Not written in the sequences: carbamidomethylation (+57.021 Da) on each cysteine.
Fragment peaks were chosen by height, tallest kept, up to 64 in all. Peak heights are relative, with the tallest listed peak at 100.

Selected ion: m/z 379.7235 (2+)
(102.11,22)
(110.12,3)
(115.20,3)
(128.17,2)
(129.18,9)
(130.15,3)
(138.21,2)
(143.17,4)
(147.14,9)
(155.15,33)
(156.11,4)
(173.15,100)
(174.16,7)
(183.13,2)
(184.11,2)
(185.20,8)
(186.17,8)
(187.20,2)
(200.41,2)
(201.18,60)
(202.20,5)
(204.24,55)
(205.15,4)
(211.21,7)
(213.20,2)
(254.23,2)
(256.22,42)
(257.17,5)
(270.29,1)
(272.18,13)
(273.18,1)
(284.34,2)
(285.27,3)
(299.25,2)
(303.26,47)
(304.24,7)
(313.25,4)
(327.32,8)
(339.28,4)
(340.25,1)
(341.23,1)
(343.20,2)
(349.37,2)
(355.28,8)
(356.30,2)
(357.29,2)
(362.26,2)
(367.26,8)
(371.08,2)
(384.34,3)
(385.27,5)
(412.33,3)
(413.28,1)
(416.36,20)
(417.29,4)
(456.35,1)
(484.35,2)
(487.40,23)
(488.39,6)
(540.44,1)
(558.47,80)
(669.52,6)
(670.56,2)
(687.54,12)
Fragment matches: -
Best match: AEAALVGK
ID confidence: 60%
Other candidates: another sequence or form, 40%

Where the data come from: The sample: run type: standard. The technique used to fragment the peptides was HCD. The sample consists of synthetic peptides.